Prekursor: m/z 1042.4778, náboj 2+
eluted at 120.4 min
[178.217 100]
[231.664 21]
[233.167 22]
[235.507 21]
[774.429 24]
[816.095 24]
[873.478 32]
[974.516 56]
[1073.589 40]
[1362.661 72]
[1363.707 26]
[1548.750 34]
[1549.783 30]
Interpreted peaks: 873.478 y8, 974.516 y9 +T, 1073.589 y10 +V, 1362.661 y12 +C[Carbamidomethyl]E, 1548.750 y13 +W
Candidates:
  WGEYWC[Carbamidomethyl]EVTVNGLDTVR - 90%
Calculated monoisotopic mass: 2082.9469 Da
Precursor error: -2.8 ppm
Intensity explained: 47%
Bond coverage: 5 of 16
Protein: Large ribosomal subunit protein bL9m (MRPL9, Q9BYD2)
Residues: 216-232
Taxon: Homo sapiens
Measured neutral mass: 2082.941 Da
Order not shown by the fragments: W1-Y4, C6-E7, V10-R17

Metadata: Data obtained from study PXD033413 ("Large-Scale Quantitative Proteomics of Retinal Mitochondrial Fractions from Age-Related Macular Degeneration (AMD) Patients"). Organism(s): Homo sapiens. Recorded for this sample: material: retinal pigment epithelium, organelle-enriched fraction; clinical group: early AMD (Minnesota Grading System stage 2). Proteolysis: trypsin. MS instrument: Orbitrap Fusion Lumos.